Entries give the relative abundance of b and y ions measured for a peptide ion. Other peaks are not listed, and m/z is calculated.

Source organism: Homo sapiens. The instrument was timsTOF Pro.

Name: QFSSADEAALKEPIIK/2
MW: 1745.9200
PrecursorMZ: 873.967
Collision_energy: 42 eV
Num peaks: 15
276.134 100 b2
373.281 50 y3
470.334 97 y4
599.376 47 y5
727.471 42 y6
836.342 84 b8
840.555 39 y7
911.592 46 y8
982.630 57 y9
1020.463 9 b10
1111.672 18 y10
1226.699 38 y11
1277.601 18 b12
1297.736 38 y12
1384.768 43 y13

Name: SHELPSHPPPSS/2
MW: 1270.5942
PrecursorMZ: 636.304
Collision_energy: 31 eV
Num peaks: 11
290.135 71 y3
354.141 75 b3
387.187 58 y4
467.225 14 b4
484.240 100 y5
621.299 38 y6
708.331 15 y7
788.369 40 b7
805.384 61 y8
918.468 70 y9
1047.510 6 y10

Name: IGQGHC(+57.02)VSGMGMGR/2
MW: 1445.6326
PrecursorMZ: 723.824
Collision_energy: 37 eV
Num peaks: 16
299.171 36 b3
356.193 70 b4
420.202 59 y4
493.252 47 b5
551.243 53 y5
608.264 100 y6
653.282 26 b6
695.296 82 y7
752.351 42 b7
794.365 48 y8
839.383 22 b8
896.404 18 b9
954.395 44 y9
1027.445 33 b10
1091.454 47 y10
1148.476 20 y11

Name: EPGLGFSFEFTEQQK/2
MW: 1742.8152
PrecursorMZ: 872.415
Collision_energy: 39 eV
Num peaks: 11
397.208 80 b4
532.273 100 y4
601.298 54 b6
633.320 91 y5
780.389 57 y6
835.398 52 b8
909.431 38 y7
1056.500 53 y8
1111.510 82 b10
1143.532 86 y9
1290.600 69 y10

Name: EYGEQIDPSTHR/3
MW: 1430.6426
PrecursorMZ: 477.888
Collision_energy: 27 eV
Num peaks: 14
299.159 58 y5++
312.178 21 y2
350.135 26 b3
413.214 31 y7++
413.226 32 y3
477.244 52 y8++
500.258 60 y4
541.765 43 y9++
570.276 40 y10++
597.310 100 y5
607.236 30 b5
712.337 31 y6
825.421 29 y7
953.480 24 y8

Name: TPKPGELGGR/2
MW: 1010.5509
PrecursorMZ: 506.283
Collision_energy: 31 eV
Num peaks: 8
327.203 15 b3
424.255 13 b4
531.289 17 y5
588.310 16 y6
610.320 8 b6
685.363 100 y7
813.458 10 y8
910.510 10 y9

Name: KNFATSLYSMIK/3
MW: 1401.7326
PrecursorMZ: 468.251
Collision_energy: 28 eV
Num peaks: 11
260.197 58 y2
321.170 50 y5++
391.237 58 y3
478.269 86 y4
562.298 56 b5
641.333 100 y5
649.330 43 b6
754.417 29 y6
762.414 29 b7
841.449 23 y7
942.496 43 y8